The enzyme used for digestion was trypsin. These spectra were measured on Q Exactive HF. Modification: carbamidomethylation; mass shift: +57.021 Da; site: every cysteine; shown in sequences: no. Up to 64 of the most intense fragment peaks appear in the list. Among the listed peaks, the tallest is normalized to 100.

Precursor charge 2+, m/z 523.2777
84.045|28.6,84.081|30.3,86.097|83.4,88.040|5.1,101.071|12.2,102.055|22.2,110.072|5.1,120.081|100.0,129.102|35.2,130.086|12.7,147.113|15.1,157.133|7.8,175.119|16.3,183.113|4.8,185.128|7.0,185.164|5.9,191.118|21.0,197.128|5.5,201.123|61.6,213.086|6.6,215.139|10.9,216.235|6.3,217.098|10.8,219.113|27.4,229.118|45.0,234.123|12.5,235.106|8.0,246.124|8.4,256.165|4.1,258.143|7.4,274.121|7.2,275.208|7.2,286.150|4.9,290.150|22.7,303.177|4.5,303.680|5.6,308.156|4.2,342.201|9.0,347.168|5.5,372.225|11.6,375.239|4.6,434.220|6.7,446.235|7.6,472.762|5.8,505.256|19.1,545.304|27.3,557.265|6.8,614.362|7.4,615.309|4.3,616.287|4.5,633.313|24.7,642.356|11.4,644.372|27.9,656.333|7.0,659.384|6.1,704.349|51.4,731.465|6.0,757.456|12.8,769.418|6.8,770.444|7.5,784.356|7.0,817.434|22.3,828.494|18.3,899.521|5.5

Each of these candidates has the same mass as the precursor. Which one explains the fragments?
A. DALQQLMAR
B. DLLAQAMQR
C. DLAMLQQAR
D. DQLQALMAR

B, DLLAQAMQR. b and y ion matches: 1 for A, 9 for B, 3 for C and 1 for D.

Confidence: 0.99
Fragment matches: 84.045: Imm-Q-17, 86.097: Imm-L/I, 88.040: a1, 101.071: Imm-Q, 175.119: y1, 201.123: a2, 229.118: b2, 286.150: y2-17, 303.177: y2, 342.201: b3, 434.220: y3, 505.256: y4, 616.287: y5-17, 633.313: y5, 704.349: y6, 817.434: y7
Further peaks fit a co-eluting peptide: FAALVVVGDR (2+), giving 219.113: b2, 290.150: b3, 347.168: y3, 446.235: y4, 545.304: y5, 644.372: y6, 757.456: b8, 828.494: y8